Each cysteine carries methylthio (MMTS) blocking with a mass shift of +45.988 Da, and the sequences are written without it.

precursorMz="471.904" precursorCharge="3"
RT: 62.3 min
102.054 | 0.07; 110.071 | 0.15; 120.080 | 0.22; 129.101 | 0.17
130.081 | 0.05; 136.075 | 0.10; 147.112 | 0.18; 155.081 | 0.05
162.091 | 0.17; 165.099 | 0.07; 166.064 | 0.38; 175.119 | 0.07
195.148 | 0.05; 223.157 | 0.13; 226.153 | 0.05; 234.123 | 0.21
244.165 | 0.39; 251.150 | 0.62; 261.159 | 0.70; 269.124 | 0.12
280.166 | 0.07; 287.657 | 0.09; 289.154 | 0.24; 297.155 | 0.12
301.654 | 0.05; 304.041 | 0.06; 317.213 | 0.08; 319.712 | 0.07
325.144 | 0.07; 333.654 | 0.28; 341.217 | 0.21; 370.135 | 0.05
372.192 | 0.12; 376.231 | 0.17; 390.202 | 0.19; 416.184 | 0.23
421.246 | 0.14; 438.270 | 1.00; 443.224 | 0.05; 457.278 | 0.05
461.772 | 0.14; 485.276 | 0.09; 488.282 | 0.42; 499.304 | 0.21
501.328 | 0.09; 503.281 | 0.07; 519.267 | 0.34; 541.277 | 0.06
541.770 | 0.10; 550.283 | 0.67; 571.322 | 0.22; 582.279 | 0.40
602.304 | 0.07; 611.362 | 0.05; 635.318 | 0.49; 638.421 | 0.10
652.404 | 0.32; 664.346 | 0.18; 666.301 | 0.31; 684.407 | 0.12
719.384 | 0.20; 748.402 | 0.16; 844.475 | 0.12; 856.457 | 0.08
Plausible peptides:
* IHPGNM(ox)LM(ox)GNGLK - 99%
Elemental formula: C59H100N18O18S2
Monoisotopic mass: 1412.6904 Da
Intensity explained: 40%
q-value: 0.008
Neutral mass: 1412.690 Da
Order taken from the database: I1-H2, P3-N5, G9-L12
Fragment assignments:
110.07	imm(H)
129.10	y1-H2O
147.11	y1
223.16	a2
251.15	b2
269.12	internal PGN
325.14	b6-NH3++
333.65	b6++
488.28	y5
519.27	b5
550.28	y11-CH4SO++
571.32	y6-CH4SO
582.28	y11++
602.30	b6-CH4SO
635.32	y6
666.30	b6
684.41	y7-CH4SO
748.40	y7

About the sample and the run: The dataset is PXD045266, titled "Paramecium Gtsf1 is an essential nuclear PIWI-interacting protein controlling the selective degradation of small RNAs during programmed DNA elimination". Sample source (organism): Paramecium triaurelia. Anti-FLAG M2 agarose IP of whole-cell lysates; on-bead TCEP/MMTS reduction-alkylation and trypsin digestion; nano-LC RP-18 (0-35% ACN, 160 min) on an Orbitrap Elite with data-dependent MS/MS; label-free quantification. Sample details: strain: 51; material: whole cells; time: about 1.5 h before onset of autogamy; extract: anti-FLAG immunoprecipitation. Peptides were generated by digestion with trypsin. The peptides were measured on LTQ Orbitrap Elite.